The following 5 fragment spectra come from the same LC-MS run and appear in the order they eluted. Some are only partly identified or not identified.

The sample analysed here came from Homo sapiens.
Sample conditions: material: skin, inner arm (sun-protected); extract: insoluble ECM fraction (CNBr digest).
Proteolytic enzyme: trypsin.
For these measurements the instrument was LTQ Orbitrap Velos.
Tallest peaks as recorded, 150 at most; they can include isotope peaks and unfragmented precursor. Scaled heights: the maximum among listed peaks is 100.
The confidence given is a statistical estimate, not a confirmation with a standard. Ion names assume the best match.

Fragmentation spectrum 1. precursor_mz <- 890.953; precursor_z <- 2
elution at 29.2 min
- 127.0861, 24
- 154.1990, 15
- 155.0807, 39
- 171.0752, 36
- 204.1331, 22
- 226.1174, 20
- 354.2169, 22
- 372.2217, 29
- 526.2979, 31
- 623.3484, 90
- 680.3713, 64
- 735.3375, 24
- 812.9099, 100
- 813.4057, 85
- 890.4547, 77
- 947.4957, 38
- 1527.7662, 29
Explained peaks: 127.0861 = internal GP-CO, 155.0807 = internal GP, 171.0752 = internal P[Oxidation]G, 204.1331 = y2, 226.1174 = internal AGP, 372.2217 = y4, 526.2979 = y6, 623.3484 = y7, 680.3713 = y8, 812.9099 = y19 2+, 813.4057 = y19 2+ isotope, 947.4957 = y11, 1527.7662 = y18
What it could be:
#1 VGPPGPSGNAGPP[Oxidation]GPPGPAGK | 35%

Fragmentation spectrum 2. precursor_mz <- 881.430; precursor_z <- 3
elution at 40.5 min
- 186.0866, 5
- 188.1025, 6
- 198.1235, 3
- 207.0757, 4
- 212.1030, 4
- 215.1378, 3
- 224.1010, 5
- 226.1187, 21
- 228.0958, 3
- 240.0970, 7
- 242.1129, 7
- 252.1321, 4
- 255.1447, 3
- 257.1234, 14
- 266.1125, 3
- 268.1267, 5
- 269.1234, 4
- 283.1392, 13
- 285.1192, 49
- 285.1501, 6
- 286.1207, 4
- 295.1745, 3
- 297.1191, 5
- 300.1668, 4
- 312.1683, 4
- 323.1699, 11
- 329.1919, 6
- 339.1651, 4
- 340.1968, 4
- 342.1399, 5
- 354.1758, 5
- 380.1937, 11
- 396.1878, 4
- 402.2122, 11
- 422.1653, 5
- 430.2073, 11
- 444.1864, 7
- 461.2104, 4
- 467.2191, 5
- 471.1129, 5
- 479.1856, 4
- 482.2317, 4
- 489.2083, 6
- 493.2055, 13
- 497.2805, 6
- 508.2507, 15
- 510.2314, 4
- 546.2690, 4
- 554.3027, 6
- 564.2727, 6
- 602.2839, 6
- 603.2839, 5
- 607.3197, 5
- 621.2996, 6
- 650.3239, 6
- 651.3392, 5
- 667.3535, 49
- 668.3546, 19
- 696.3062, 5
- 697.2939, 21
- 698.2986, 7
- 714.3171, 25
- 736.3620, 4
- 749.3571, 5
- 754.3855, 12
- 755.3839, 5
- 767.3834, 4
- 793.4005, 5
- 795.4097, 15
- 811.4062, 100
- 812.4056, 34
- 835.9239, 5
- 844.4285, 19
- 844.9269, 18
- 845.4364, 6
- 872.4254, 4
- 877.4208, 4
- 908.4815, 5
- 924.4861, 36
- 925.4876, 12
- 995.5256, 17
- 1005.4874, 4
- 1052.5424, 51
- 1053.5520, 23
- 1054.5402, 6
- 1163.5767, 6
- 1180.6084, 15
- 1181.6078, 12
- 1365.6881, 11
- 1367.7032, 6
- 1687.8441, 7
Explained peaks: 186.0866 = internal GQ, 212.1030 = internal NP, 224.1010 = internal PGS-H2O, 226.1187 = internal PGA, 242.1129 = internal PGS, 252.1321 = internal PGP, 255.1447 = y2-NH3, 257.1234 = internal QQ, 268.1267 = internal P[Oxidation]GP, 269.1234 = internal GNP, 283.1392 = internal GAPG, 285.1192 = internal P[Oxidation]GN, 286.1207 = internal P[Oxidation]GN isotope, 312.1683 = y3-NH3, 323.1699 = internal PGAP, 329.1919 = y3, 339.1651 = internal PGSP, 354.1758 = internal PAGQ, 380.1937 = internal PGAPG, 396.1878 = internal PGSPG, 461.2104 = a5, 482.2317 = internal PAGQQ, 489.2083 = b5, 497.2805 = y5, 508.2507 = internal PGPAGQ, 510.2314 = internal P[Oxidation]GNPGA, 554.3027 = y6, 650.3239 = y7-NH3, 667.3535 = y7, 668.3546 = y7 isotope, 696.3062 = b8-H2O, 697.2939 = b8-NH3, 698.2986 = b8-NH3 isotope, 714.3171 = b8, 736.3620 = y8-H2O, 754.3855 = y8, 755.3839 = y8 isotope, 767.3834 = y17 2+, 793.4005 = y9-H2O, 811.4062 = y9, 812.4056 = y9 isotope, 835.9239 = y19-NH3 2+, 844.4285 = y19 2+, 844.9269 = y19 2+ isotope, 924.4861 = y10, 925.4876 = y10 isotope, 995.5256 = y11, 1052.5424 = y12, 1053.5520 = y12 isotope, 1163.5767 = y13-NH3, 1180.6084 = y13, 1181.6078 = y13 isotope, 1365.6881 = y15, 1687.8441 = y19
What it could be:
#1 GFP[Oxidation]GNPGAPGSPGPAGQQGAIGSP[Oxidation]GPAGPR | 65%

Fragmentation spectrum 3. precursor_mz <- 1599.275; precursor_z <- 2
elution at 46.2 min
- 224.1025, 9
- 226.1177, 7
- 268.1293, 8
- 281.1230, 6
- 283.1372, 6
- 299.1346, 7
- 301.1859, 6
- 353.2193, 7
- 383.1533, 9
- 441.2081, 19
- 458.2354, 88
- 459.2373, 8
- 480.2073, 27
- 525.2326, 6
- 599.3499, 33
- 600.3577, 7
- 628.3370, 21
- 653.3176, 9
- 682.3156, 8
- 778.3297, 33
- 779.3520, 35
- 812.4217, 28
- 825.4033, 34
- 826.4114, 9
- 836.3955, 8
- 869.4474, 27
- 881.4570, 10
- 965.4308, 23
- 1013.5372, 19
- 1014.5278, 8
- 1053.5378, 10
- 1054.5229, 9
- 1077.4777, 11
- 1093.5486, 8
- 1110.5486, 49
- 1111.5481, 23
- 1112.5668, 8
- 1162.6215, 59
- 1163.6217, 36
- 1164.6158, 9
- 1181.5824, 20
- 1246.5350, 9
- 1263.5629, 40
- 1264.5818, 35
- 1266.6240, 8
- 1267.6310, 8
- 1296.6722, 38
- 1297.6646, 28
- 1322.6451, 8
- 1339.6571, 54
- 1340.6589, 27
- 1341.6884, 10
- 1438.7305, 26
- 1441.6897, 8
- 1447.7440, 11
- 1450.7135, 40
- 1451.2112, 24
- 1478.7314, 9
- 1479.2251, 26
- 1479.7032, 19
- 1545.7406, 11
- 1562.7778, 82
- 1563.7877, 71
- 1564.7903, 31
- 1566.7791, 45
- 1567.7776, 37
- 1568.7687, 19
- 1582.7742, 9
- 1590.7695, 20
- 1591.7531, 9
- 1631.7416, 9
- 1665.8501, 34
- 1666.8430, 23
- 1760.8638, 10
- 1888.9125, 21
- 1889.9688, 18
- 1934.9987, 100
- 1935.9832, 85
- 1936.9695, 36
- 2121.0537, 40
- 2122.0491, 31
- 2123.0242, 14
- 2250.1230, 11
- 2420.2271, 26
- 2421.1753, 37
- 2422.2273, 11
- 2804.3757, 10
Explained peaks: 224.1025 = b3-H2O, 226.1177 = internal AGP, 268.1293 = internal GPP[Oxidation], 281.1230 = b4-H2O, 299.1346 = b4, 383.1533 = internal P[Oxidation]GPD, 441.2081 = y4-NH3, 458.2354 = y4, 459.2373 = y4 isotope, 480.2073 = internal PP[Oxidation]GPD, 628.3370 = y6, 778.3297 = b9, 812.4217 = y8, 836.3955 = b19-NH3 2+, 869.4474 = y9, 1053.5378 = y11, 1077.4777 = b12, 1093.5486 = y12-NH3, 1110.5486 = y12, 1111.5481 = y12 isotope, 1181.5824 = y13, 1246.5350 = b14-NH3, 1263.5629 = b14, 1322.6451 = y15-NH3, 1339.6571 = y15, 1340.6589 = y15 isotope, 1438.7305 = y16, 1441.6897 = y32-NH3 2+, 1478.7314 = y33 2+, 1479.2251 = y33 2+ isotope, 1566.7791 = y18, 1567.7776 = y18 isotope, 1568.7687 = y18 2nd isotope, 1590.7695 = precursor-NH3 2+, 1631.7416 = b18, 1665.8501 = y19, 1666.8430 = y19 isotope, 1934.9987 = y22, 2121.0537 = y24, 2122.0491 = y24 isotope, 2420.2271 = y27
What it could be:
#1 GPSGPP[Oxidation]GPDGNKGEP[Oxidation]GVVGAVGTAGPSGPSGLPGER | 35%

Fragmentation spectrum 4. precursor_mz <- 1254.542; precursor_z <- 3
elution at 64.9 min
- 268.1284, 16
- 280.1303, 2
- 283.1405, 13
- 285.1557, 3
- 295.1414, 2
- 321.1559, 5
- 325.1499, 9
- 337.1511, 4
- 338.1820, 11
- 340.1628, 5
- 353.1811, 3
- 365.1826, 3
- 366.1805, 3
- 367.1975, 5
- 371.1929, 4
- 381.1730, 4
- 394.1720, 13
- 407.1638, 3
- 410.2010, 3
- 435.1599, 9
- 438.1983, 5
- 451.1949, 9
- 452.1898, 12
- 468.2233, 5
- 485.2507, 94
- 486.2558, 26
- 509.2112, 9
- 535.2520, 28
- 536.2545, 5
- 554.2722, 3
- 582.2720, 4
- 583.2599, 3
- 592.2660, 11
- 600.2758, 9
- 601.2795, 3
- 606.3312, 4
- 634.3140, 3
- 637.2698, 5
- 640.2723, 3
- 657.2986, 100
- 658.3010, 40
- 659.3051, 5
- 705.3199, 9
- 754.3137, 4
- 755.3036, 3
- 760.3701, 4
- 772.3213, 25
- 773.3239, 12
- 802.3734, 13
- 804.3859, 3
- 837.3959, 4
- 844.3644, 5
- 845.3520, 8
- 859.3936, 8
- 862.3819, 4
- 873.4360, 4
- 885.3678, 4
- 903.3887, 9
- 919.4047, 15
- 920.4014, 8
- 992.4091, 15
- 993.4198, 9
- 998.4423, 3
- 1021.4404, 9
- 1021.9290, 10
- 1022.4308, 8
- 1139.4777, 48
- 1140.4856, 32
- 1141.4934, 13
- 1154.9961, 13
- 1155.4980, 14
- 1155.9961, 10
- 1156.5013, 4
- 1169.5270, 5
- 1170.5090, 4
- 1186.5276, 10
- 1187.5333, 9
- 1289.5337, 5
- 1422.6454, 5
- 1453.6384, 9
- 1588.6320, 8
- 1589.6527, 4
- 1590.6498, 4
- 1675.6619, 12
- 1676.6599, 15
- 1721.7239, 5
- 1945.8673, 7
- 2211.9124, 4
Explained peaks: 268.1284 = internal GPP[Oxidation], 283.1405 = b3, 321.1559 = y2-NH3, 325.1499 = internal GPP[Oxidation]G, 338.1820 = y2, 340.1628 = b4, 365.1826 = internal P[Oxidation]PGP, 367.1975 = internal P[Oxidation]PGV, 438.1983 = internal P[Oxidation]GP[Oxidation]PG, 451.1949 = b10-H2O 2+, 452.1898 = internal H[Oxidation]QGP[Oxidation], 468.2233 = y3-NH3, 485.2507 = y3, 486.2558 = y3 isotope, 535.2520 = internal PP[Oxidation]GP[Oxidation]PG, 536.2545 = internal PP[Oxidation]GP[Oxidation]PG isotope, 582.2720 = y4-H2O, 583.2599 = y4-NH3, 600.2758 = y4, 601.2795 = y4 isotope, 640.2723 = y5-NH3, 657.2986 = y5, 658.3010 = y5 isotope, 659.3051 = y5 2nd isotope, 754.3137 = y6-H2O, 755.3036 = y6-NH3, 772.3213 = y6, 773.3239 = y6 isotope, 844.3644 = b9-H2O, 845.3520 = b9-NH3, 862.3819 = b9, 919.4047 = b10, 920.4014 = b10 isotope, 992.4091 = y8, 993.4198 = y8 isotope, 998.4423 = b11-H2O, 1021.4404 = y19 2+, 1139.4777 = y9, 1140.4856 = y9 isotope, 1141.4934 = y9 2nd isotope, 1154.9961 = y22 2+, 1155.4980 = y22 2+ isotope, 1155.9961 = y22 2+ 2nd isotope, 1156.5013 = y22 2+ 3rd isotope, 1186.5276 = b13, 1187.5333 = b13 isotope, 1453.6384 = b16, 1588.6320 = y14, 1675.6619 = y15, 1676.6599 = y15 isotope, 2211.9124 = y21
What it could be:
#1 GPQGH[Oxidation]QGP[Oxidation]AGPP[Oxidation]GP[Oxidation]PGPP[Oxidation]GP[Oxidation]PGVSGGGYDFGYDGDFYR | 20%
#2 GP[Oxidation]QGHQGP[Oxidation]AGPP[Oxidation]GP[Oxidation]PGPP[Oxidation]GP[Oxidation]PGVSGGGYDFGYDGDFYR | 15%

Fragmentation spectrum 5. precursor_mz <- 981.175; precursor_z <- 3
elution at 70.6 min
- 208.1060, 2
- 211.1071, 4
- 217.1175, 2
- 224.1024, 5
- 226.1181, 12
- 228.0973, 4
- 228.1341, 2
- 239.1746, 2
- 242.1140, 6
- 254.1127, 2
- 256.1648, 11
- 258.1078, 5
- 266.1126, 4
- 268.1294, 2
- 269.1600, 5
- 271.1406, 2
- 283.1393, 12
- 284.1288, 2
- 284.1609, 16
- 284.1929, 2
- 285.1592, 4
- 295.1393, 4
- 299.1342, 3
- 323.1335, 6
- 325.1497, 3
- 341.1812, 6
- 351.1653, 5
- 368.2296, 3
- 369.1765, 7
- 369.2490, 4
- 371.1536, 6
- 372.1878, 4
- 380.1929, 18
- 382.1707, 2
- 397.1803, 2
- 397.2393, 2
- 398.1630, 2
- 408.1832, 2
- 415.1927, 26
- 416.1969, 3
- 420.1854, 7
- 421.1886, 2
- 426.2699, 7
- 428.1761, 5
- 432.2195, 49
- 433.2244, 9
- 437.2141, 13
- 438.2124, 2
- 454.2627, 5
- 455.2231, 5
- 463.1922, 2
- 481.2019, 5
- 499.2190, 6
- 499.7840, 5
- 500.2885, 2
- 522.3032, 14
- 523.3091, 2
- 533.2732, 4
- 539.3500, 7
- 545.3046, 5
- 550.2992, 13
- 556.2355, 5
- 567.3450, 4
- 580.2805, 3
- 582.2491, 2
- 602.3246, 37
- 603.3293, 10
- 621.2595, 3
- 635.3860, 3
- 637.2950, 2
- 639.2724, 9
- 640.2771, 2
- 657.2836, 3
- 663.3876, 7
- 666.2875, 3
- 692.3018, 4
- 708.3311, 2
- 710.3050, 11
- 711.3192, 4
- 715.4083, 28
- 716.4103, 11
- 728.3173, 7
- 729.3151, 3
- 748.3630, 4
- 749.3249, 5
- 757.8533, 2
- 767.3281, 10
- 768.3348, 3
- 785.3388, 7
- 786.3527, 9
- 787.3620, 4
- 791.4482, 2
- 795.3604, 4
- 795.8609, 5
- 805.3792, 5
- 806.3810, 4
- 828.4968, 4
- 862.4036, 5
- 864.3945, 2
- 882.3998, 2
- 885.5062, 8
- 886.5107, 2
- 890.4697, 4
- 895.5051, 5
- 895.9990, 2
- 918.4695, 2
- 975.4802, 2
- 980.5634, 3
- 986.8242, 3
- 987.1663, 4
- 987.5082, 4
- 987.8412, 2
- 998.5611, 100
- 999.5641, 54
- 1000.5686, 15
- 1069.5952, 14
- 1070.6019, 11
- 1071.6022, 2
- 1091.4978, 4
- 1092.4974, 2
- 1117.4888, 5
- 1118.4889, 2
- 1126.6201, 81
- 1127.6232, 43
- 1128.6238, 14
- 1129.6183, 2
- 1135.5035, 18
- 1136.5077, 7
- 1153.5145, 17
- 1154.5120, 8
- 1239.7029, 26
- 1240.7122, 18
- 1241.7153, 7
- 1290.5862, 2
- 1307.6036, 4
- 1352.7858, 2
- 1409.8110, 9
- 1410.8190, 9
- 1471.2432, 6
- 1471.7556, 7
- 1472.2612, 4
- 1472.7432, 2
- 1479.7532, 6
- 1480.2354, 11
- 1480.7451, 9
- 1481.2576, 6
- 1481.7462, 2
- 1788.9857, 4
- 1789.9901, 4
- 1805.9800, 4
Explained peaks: 211.1071 = internal PP[Oxidation], 224.1024 = b3-H2O, 226.1181 = internal PQ, 242.1140 = b3, 258.1078 = internal GEA, 268.1294 = internal GPP[Oxidation], 271.1406 = a4, 283.1393 = internal GPQ, 284.1609 = internal P[Oxidation]GI, 299.1342 = b4, 325.1497 = internal GPP[Oxidation]G, 341.1812 = internal GLP[Oxidation]G, 369.1765 = internal PP[Oxidation]GT, 371.1536 = internal PSGE, 380.1929 = internal PGPQ, 415.1927 = y4-NH3, 416.1969 = y4-NH3 isotope, 428.1761 = b5, 432.2195 = y4, 433.2244 = y4 isotope, 437.2141 = internal PGPQG, 454.2627 = internal P[Oxidation]GILG, 481.2019 = b6-H2O, 499.2190 = b6, 499.7840 = y10 2+, 500.2885 = y10 2+ isotope, 545.3046 = y5, 550.2992 = internal PGPQGL, 556.2355 = b7, 567.3450 = internal P[Oxidation]GILGL, 602.3246 = y6, 603.3293 = y6 isotope, 639.2724 = b8-H2O, 640.2771 = b8-H2O isotope, 657.2836 = b8, 710.3050 = b9-H2O, 715.4083 = y7, 716.4103 = y7 isotope, 728.3173 = b9, 729.3151 = b9 isotope, 767.3281 = b10-H2O, 768.3348 = b10-H2O isotope, 785.3388 = b10, 828.4968 = y8, 882.3998 = b11, 885.5062 = y9, 886.5107 = y9 isotope, 998.5611 = y10, 999.5641 = y10 isotope, 1000.5686 = y10 2nd isotope, 1069.5952 = y11, 1070.6019 = y11 isotope, 1071.6022 = y11 2nd isotope, 1126.6201 = y12, 1127.6232 = y12 isotope, 1128.6238 = y12 2nd isotope, 1129.6183 = y12 3rd isotope, 1135.5035 = b14-H2O, 1136.5077 = b14-H2O isotope, 1153.5145 = b14, 1154.5120 = b14 isotope, 1239.7029 = y13, 1240.7122 = y13 isotope, 1241.7153 = y13 2nd isotope, 1352.7858 = y14, 1409.8110 = y15, 1410.8190 = y15 isotope, 1471.2432 = precursor 2+, 1471.7556 = precursor 2+ isotope, 1472.2612 = precursor 2+ 2nd isotope, 1788.9857 = y19, 1789.9901 = y19 isotope
What it could be:
#1 GPSGEAGTAGPP[Oxidation]GTPGPQGLLGAP[Oxidation]GILGLP[Oxidation]GSR | 70%